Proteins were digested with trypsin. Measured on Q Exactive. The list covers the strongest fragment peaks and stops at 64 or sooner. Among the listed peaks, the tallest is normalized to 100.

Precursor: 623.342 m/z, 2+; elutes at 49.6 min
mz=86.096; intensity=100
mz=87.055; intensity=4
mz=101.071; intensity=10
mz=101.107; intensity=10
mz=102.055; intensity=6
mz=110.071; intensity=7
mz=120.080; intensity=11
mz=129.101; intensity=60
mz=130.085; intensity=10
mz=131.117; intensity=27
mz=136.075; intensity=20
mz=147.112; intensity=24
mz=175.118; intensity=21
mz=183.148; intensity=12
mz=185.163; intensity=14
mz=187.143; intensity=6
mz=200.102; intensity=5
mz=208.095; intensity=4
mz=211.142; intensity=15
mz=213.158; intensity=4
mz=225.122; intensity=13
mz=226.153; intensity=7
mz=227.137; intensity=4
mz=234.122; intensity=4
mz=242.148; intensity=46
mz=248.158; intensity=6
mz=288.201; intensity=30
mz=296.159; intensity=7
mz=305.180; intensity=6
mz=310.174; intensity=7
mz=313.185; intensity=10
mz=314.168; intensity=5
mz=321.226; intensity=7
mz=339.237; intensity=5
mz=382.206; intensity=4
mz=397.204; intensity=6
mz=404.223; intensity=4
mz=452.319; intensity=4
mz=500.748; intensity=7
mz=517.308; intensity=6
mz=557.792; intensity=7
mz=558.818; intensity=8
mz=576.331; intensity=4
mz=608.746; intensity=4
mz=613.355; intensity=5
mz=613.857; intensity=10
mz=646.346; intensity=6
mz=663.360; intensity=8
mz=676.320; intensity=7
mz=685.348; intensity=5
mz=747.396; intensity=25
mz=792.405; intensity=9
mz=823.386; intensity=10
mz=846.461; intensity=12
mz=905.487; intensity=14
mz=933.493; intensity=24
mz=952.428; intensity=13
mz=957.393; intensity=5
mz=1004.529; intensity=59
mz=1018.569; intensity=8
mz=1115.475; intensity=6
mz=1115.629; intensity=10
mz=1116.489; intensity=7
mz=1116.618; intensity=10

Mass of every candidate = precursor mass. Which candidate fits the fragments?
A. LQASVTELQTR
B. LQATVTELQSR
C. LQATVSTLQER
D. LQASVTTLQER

Select A (LQASVTELQTR).

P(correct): 99%
What each peak is: y1 175.118, y3 404.223, y4 517.308, y5 646.346, y6 747.396, y7 846.461, y8 933.493, y9 1004.529, b2 242.148, b3 313.185, y10-18^2 557.792, b2-17 225.122, b3-17 296.159, b4-18 382.206, internal-QA 200.102, immonium L/I 86.096, immonium Q 101.071, immonium E 102.055